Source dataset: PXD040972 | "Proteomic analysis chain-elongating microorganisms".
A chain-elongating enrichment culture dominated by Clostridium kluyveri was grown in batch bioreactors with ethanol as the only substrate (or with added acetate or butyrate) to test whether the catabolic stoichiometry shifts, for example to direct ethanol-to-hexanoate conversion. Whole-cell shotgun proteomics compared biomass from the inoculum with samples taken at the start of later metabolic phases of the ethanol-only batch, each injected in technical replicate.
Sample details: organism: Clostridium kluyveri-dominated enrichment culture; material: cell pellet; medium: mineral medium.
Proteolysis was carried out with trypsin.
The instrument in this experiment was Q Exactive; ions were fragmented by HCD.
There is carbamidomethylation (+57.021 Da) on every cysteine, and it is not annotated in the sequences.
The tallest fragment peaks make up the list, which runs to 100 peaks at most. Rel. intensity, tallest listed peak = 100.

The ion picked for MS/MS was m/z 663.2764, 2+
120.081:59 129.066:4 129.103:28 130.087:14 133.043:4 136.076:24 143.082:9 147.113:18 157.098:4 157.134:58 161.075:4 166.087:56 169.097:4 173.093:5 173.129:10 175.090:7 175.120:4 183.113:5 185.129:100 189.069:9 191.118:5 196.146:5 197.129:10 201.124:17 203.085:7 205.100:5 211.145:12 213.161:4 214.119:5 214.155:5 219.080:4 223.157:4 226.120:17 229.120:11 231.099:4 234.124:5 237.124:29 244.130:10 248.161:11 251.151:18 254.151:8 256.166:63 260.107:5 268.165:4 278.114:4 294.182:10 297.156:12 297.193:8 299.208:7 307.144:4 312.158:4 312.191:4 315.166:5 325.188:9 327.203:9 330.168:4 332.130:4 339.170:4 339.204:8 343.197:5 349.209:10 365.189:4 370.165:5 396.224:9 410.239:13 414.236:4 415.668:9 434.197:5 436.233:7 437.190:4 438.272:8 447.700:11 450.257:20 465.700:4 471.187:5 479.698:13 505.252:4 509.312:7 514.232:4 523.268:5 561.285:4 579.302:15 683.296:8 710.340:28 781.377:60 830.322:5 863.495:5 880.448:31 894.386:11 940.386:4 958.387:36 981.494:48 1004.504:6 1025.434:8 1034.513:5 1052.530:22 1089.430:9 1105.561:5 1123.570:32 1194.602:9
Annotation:
166.087  y1
237.124  y2
251.151  b2
436.233  b4
523.268  b5
683.296  b6
830.322  b7
415.668  b7++
958.387  b9
479.698  b9++
1089.430  b10
505.252  b5-H2O
894.386  b9-CH4SO
940.386  b9-H2O
471.187  b9-NH3++
1025.434  b10-CH4SO
223.157  a2
260.107  int. AGM
120.081  immonium F
133.043  immonium C(cam)
Matches:
1. LHNASCM(+15.99)AGMAF [0.99]
Mods: oxidation on M7
Molecular formula: C54H84N16O17S3
Precursor error: +1.5 ppm
Bonds covered: 8 of 11
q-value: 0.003
Neutral mass: 1324.538 Da
Specificity: one end was not made by the enzyme